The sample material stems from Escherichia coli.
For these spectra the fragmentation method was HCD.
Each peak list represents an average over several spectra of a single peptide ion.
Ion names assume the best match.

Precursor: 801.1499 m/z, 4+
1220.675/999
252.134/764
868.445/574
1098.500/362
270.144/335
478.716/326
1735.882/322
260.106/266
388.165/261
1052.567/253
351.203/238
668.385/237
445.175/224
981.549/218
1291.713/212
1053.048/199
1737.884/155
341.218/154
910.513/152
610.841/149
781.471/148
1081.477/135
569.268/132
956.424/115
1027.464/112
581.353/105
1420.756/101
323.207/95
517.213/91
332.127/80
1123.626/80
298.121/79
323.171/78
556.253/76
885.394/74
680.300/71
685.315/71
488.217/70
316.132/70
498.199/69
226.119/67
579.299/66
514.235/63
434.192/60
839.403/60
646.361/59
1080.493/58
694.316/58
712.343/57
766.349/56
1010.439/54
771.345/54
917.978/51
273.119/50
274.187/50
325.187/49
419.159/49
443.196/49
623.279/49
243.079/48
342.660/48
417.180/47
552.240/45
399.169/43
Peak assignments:
- 226.119: internal-QP
- 243.079: b2-NH3
- 252.134: internal-PAT-H2O
- 260.106: b2
- 270.144: internal-PAT
- 273.119: internal-SNA
- 274.187: y2
- 298.121: internal-PSM-H2O
- 316.132: internal-PSM
- 332.127: internal-MEA
- 388.165: b3
- 419.159: internal-SMEA
- 445.175: internal-PSME
- 556.253: b5
- 569.268: internal-PAQSNA
- 579.299: y17(3+)
- 581.353: y5
- 610.841: y12(2+)
- 646.361: y13(2+)
- 668.385: y6
- 771.345: b7
- 781.471: y7
- 868.445: y17(2+)
- 885.394: b8
- 910.513: y8
- 917.978: y18(2+)
- 956.424: b9
- 981.549: y9
- 1010.439: b10-NH3
- 1027.464: b10
- 1080.493: b11-H2O
- 1081.477: b11-NH3
- 1098.500: b11
- 1123.626: y11
- 1220.675: y12
- 1291.713: y13
- 1420.756: y14
- 1735.882: y17
Sequences that fit: {"MQQPAQSNAAAPATVPSMEAPAAAEISGHIVR": "99%"}
Mods: none | Elemental formula: C135H221N41O45S2 | Backbone bonds with an ion: 20 of 31 | Organism: Escherichia coli | Order not shown by the fragments: M1-Q2, P4-A5, Q6-S7, P12-T14, P16-M18, G28-I30, V31-R32